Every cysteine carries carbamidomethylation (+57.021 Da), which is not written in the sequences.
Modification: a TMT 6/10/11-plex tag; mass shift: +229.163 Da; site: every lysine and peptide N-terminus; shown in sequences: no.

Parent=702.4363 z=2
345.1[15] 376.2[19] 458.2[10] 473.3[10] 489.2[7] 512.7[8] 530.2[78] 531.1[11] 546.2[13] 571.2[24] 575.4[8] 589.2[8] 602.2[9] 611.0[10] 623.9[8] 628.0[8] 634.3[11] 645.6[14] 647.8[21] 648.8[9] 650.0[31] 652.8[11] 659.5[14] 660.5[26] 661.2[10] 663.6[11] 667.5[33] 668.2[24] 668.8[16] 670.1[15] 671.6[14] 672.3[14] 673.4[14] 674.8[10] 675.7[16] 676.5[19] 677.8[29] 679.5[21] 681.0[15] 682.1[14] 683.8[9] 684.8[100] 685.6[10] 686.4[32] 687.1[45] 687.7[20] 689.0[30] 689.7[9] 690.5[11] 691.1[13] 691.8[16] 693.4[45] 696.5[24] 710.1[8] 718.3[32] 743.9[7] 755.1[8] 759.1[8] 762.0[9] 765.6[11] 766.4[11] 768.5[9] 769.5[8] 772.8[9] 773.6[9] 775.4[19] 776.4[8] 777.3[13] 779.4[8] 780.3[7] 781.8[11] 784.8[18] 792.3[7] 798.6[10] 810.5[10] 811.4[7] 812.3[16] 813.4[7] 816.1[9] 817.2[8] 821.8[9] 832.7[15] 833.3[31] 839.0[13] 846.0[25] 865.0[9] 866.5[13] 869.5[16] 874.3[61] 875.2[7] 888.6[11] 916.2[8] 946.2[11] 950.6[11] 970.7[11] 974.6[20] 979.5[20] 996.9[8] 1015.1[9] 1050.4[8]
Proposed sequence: DLLFGVPGK (confidence 0.99)
Calculated mass: 1402.8590 Da | Bond coverage: 7 of 8 | Neutral mass: 1402.858 Da
Annotation: 376.2 (y1), 530.2 (y3), 686.4 (y5), 833.3 (y6), 345.1 (b1), 458.2 (b2), 571.2 (b3), 718.3 (b4), 775.4 (b5), 874.3 (b6), 693.4 (precursor-H2O++), 531.1 (y3 13C), 776.4 (b5 13C), 875.2 (b6 13C)

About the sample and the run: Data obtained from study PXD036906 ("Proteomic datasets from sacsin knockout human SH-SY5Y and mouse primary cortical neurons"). Organism of origin: Mus musculus. Digest: trypsin. Fragmentation technique: CID. Fragment m/z values are accurate only to about 0.5.